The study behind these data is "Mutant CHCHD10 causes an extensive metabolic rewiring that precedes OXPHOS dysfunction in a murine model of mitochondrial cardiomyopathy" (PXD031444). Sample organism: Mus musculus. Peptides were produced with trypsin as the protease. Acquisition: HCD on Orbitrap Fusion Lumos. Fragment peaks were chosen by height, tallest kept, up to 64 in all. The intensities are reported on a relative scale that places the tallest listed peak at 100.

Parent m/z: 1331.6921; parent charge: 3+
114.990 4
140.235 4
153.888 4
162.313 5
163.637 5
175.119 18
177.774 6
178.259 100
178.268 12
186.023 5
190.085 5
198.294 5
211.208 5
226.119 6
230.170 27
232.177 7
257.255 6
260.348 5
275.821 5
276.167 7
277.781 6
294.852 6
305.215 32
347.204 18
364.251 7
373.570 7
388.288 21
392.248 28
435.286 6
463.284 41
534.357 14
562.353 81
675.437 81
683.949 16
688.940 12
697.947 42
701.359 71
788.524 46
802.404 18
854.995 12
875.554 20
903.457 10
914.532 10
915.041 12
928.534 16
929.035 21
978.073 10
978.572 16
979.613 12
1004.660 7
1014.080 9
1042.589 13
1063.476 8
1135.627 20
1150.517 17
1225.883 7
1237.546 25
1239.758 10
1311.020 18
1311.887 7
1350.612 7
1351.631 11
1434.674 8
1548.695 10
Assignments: 175.119 (y1); 226.119 (int. PQ); 276.167 (y2); 305.215 (whole tag); 347.204 (y3); 364.251 (a1); 392.248 (b1); 435.286 (a2); 463.284 (b2); 534.357 (a3); 562.353 (b3); 675.437 (b4); 688.940 (b8-H2O++); 697.947 (b8++); 701.359 (y6); 788.524 (b5); 802.404 (y7); 854.995 (b11++); 875.554 (b6); 903.457 (y8); 928.534 (b12++); 929.035 (b12++ isotope); 978.073 (b13++); 978.572 (b13++ isotope); 1063.476 (y9); 1150.517 (y10); 1237.546 (y11)
Sequence: (+304.21)-SAVLISSK(+304.21)PGC(+57.02)FVAGADINM(+15.99)LSSC(+57.02)TTPQEATR
Posterior probability: 99%
Lower-ranked matches: none in contention
Modifications: a TMTpro tag on the N-terminus, a TMTpro tag on K8, carbamidomethylation on C11, oxidation on M20 and carbamidomethylation on C24; Elemental formula: C157[13C]14H284N42[15N]4O56S3; Precursor mass error: +6.1 ppm; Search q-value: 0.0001; Measured neutral mass: 3992.054 Da